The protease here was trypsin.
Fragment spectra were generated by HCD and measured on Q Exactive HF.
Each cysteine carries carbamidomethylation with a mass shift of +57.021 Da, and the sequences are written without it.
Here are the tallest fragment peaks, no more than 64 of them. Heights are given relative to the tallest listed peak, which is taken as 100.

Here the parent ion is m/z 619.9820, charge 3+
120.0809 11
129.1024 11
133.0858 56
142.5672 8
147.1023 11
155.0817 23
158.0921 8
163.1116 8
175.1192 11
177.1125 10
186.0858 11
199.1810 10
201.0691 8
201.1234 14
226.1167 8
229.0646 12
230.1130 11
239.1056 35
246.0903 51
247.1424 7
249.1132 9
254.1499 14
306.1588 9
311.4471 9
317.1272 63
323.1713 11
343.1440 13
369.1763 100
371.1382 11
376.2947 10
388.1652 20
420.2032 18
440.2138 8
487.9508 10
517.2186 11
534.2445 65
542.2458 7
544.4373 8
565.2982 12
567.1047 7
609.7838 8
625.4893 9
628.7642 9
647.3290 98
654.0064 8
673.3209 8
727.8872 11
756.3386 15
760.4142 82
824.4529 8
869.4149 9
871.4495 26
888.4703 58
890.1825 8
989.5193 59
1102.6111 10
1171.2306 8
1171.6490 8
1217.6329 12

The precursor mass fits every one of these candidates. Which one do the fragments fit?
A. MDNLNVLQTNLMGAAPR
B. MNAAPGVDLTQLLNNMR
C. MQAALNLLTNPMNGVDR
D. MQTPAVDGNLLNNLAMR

Choice B, MNAAPGVDLTQLLNNMR.

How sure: confident
Matched peaks: {"155.0817": "internal PG", "158.0921": "y1-NH3+", "175.1192": "y1+", "186.0858": "internal NA", "226.1167": "internal APG", "229.0646": "b2-NH3+", "230.1130": "internal TQ", "246.0903": "b2+", "254.1499": "internal PGV", "306.1588": "y2+", "317.1272": "b3+", "369.1763": "internal PGVD", "371.1382": "b4-NH3+", "388.1652": "b4+", "420.2032": "y3+", "517.2186": "y4-NH3+", "534.2445": "y4+", "542.2458": "b6+", "647.3290": "y5+", "756.3386": "b8+", "760.4142": "y6+", "869.4149": "b9+", "871.4495": "y7-NH3+", "888.4703": "y7+", "989.5193": "y8+", "1102.6111": "y9+", "1217.6329": "y10+"}